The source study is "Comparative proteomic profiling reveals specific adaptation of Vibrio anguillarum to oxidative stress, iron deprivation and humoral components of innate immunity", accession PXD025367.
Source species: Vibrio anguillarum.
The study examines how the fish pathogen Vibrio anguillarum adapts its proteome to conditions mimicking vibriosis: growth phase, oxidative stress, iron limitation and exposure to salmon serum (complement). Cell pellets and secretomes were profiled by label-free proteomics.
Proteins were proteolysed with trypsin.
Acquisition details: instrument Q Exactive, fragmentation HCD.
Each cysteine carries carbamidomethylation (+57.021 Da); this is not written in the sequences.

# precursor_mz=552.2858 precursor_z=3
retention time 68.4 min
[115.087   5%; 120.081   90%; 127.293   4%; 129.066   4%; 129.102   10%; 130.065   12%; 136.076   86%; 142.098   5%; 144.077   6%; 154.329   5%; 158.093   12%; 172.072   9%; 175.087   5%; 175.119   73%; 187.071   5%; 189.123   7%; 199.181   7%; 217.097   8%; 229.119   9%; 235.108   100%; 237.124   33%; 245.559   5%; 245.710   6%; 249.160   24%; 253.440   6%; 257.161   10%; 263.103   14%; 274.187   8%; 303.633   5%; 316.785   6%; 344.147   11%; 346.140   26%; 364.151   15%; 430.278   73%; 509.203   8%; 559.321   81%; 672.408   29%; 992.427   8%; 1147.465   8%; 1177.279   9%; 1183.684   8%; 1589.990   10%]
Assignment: DFTYIDDIIEGVVR [0.99]
Molecular formula: C75H115N17O25; Mass error: +6.4 ppm; Bonds covered: 7 of 13
Fragment ions: 235.108 a2; 120.081 immonium F; 136.076 immonium Y; 559.321 y5; 175.119 y1; 430.278 y4; 672.408 y6; 346.140 b3-H2O; 364.151 b3; 263.103 b2; 158.093 y1-NH3; 344.147 internal-IDD; 257.161 y2-NH3; 229.119 internal-ID; 274.187 y2; 509.203 b4-H2O; 187.071 internal-EG